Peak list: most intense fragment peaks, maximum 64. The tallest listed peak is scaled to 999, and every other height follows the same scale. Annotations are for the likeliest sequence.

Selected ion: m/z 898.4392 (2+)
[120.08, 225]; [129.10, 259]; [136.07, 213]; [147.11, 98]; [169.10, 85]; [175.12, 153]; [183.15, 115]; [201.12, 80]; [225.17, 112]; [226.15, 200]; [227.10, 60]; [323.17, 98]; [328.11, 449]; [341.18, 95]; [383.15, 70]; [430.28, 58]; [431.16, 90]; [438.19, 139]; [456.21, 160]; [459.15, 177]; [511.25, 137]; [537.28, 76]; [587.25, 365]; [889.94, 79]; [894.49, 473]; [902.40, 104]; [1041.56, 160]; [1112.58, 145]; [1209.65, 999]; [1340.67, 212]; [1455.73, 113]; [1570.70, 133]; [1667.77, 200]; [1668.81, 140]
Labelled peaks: y1+ at 175.12, y5+ at 537.28, y8+ at 894.49, y9+ at 1041.56, y10+ at 1112.58, y11+ at 1209.65, y12+ at 1340.67, y13+ at 1455.73, y14+ at 1570.70, y15+ at 1667.77, b2+ at 226.15, b3+ at 341.18, b4+ at 456.21, b5+ at 587.25, b8+ at 902.40, b3-H2O+ at 323.17, b4-H2O+ at 438.19, parent-NH3++ at 889.94, int(PA) at 169.10, int(PDD) at 328.11, immonium F at 120.08
Top hit: KPDDMPAFPLFSAFGR - confident
Elemental formula: C84H122N20O22S | Calculated monoisotopic mass: 1794.8763 Da | Cleavages seen: 10 of 15 | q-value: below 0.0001 | Organism: Rattus norvegicus | Precursor neutral mass: 1794.864 Da | Residues the ladder does not order: P9-F11, S12-G15

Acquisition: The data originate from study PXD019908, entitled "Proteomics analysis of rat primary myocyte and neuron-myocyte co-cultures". Species: Rattus norvegicus. Proteins were subjected to digestion with trypsin. MS instrument: Q Exactive.